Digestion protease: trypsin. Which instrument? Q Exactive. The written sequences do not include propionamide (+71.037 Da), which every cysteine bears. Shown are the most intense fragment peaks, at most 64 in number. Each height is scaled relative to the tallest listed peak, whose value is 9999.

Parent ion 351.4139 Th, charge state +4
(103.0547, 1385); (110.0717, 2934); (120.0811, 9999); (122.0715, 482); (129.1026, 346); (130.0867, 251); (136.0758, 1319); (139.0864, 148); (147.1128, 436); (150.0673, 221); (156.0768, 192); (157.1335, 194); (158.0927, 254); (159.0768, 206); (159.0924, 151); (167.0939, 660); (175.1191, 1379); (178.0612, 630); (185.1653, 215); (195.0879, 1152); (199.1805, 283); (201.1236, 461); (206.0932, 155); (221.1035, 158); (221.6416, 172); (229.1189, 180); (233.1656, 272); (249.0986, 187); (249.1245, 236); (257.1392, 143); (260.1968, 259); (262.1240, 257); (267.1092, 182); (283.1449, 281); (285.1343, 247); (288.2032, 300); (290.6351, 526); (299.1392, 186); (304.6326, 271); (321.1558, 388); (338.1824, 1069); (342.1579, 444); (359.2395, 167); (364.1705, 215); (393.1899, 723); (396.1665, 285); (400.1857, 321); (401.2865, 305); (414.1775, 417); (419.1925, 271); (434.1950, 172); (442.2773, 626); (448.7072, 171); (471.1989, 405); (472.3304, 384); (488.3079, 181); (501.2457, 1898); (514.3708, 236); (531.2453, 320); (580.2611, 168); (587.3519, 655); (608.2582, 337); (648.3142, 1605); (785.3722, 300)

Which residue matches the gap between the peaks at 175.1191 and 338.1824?
The peaks are 163.0633 apart, matching tyrosine (Y) with residue mass 163.0633.

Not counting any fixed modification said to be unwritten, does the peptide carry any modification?
No modifications to list.

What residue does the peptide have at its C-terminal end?
R = arginine.

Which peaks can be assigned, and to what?
110.0717 immonium H; 120.0811 immonium F; 136.0758 immonium Y; 158.0927 y1-NH3; 167.0939 internal GH-CO; 175.1191 y1; 195.0879 internal GH; 249.0986 internal EH-H2O; 257.1392 internal HF-CO; 267.1092 internal EH; 285.1343 internal HF; 321.1558 y2-NH3; 338.1824 y2; 342.1579 b3; 393.1899 y5++; 396.1665 internal HFE-H2O; 400.1857 y8+++; 414.1775 internal HFE; 419.1925 y9+++; 448.7072 y6-H2O++; 471.1989 internal GHFE; 501.2457 y3; 531.2453 y7++; 648.3142 y4; 785.3722 y5

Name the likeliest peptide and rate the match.
FGHFEHFYYR, probability 99%

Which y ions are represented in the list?
y1, y2, y3, y4, y5, y7, y8 and y9.

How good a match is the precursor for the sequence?
Theoretical m/z = 351.4136, thus error = +0.7 ppm.

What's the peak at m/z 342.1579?
Peak m/z 342.1579 -> b3: the first 3 residues (FGH), charge 1+.

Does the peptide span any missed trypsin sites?
Missed cleavages: none.